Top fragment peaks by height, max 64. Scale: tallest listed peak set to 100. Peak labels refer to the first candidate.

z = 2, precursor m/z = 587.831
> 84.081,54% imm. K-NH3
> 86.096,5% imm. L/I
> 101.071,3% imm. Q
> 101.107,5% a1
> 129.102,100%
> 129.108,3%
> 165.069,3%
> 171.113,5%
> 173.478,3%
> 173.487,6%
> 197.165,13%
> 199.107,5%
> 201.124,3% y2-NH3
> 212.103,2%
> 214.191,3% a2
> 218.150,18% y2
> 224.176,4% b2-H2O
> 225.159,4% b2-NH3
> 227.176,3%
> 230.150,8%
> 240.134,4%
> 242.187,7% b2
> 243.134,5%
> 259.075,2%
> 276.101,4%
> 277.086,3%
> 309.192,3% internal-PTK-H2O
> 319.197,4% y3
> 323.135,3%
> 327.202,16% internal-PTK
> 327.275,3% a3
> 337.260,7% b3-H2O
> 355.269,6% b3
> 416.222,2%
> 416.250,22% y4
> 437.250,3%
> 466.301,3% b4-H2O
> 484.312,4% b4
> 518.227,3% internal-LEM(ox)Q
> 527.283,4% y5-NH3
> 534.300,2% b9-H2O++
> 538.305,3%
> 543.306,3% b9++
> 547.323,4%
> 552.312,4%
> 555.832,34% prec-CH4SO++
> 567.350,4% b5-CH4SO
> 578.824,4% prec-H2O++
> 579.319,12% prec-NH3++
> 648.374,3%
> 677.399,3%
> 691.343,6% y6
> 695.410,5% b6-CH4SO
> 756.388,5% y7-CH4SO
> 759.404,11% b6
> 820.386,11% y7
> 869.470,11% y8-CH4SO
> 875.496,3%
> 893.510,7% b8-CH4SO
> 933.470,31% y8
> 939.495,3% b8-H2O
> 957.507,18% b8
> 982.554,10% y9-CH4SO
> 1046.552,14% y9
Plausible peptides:
- KLLEM(ox)QPTKA (0.99)
Mods: oxidation on M5 | Molecular formula: C51H91N13O16S | Monoisotopic mass: 1173.6427 Da | Share of listed intensity explained: 66% | Cleavages seen: 8 of 9 | Species: Homo sapiens

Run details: Source species: Homo sapiens. Conditions of this sample: run type: fraction series; strain: SK-N-MC expressing HLA-A*02:01; material: cells; health: Ewing sarcoma; treatment: interferon gamma; dose: 100 IU/mL; time: 24 h; extract: HLA class I peptides (bb7.2 immunoprecipitation); fraction: 5. Protease treatment was omitted before the peptides were measured. Fragment spectra were generated by HCD and measured on Orbitrap Fusion.